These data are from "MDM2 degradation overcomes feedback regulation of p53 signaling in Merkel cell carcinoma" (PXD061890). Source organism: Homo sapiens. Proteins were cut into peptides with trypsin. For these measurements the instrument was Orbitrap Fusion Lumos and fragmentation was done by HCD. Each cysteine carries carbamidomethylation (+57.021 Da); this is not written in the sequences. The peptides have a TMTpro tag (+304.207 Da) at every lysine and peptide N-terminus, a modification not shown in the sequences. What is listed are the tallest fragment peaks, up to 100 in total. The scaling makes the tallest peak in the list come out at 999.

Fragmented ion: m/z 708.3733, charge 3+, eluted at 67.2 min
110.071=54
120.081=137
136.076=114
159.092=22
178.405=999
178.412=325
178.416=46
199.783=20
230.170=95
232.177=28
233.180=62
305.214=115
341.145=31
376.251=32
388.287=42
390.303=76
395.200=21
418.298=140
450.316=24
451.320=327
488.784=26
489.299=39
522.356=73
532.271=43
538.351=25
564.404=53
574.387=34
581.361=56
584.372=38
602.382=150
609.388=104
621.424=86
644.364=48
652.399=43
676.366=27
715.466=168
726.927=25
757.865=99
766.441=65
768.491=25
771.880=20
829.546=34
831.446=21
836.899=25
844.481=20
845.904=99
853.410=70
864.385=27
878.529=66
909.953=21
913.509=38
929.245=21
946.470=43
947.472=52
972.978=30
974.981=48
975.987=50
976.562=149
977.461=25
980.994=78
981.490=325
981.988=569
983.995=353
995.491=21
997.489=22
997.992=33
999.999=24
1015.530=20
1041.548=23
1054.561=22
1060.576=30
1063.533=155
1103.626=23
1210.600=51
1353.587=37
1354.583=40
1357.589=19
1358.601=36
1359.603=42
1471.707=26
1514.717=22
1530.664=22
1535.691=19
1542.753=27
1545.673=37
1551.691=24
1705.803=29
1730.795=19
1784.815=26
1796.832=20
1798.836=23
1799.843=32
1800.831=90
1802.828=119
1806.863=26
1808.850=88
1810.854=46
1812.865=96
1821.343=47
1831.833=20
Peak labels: {"y(1) +K": 451.320, "y(2) +S": 538.351, "y(3) +A": 609.388, "y(7)": 1063.533, "y(7)^2": 532.271, "y(8) +F": 1210.600, "y(10) +NF": 1471.707, "y(11) +A": 1542.753, "y(11)^2": 771.880, "y(12) +Y": 1705.803, "y(12)^2": 853.410, "b(1) +I": 418.298, "b(2) +Y": 581.361, "b(3) +A": 652.399, "b(4) +N": 766.441, "b(5) +F": 913.509, "b(6) +F": 1060.576, "b(10)": 1514.717, "a(1)": 390.303, "imm F": 120.081, "imm Y": 136.076, "whole tag": 305.214}
Possible peptides:
#1 IYANFFPYGDASK, carrying a sodium ion in place of a proton (+21.982 Da) at an undetermined site, strong
Observed mass: 2122.098 Da